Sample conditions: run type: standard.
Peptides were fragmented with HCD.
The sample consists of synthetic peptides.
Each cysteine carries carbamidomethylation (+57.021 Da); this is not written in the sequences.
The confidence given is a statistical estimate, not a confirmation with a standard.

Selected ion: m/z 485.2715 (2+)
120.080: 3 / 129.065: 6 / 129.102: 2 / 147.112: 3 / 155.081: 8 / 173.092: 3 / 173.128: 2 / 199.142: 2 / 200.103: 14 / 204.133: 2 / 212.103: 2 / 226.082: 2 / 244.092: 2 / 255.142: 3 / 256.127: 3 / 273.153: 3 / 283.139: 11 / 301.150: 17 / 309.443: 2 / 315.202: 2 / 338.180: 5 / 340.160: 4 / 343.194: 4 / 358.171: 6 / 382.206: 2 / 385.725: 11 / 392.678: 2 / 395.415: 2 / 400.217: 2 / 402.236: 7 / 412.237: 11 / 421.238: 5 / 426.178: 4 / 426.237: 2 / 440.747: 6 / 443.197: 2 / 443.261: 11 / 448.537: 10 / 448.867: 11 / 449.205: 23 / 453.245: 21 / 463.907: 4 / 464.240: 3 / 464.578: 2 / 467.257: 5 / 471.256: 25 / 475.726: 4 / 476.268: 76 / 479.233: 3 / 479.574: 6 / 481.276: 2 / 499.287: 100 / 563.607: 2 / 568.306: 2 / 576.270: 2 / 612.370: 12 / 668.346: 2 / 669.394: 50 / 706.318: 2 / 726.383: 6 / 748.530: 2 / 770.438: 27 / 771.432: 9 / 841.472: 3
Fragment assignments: 147.112 (y1 +K), 204.133 (y2 +G), 402.236 (y4 +PT), 499.287 (y5 +P), 612.370 (y6 +L), 669.394 (y7 +G), 770.438 (y8 +T), 385.725 (y8^2), 841.472 (y9 +A), 421.238 (y9^2), 129.065 (b2 +AG), 200.103 (b3 +A), 301.150 (b4 +T), 358.171 (b5 +G), 471.256 (b6 +L), 568.306 (b7 +P), 129.102 (y1-H2O), 481.276 (y5-H2O), 412.237 (y9-H2O^2), 440.747 (y10-H2O^2), 283.139 (b4-H2O), 340.160 (b5-H2O), 453.245 (b6-H2O), 273.153 (a4), 443.261 (a6), 476.268 (parent-H2O^2), 155.081 (int AT-H2O), 173.092 (int AT), 256.127 (int PTG), 343.194 (int ATGL)
Possible peptides:
  AGATGLPPTGK	high
Formula: C42H72N12O14; Calculated monoisotopic mass: 968.5291 Da; Share of listed intensity explained: 77%; Cleavages seen: 8 of 10; Neutral mass: 968.528 Da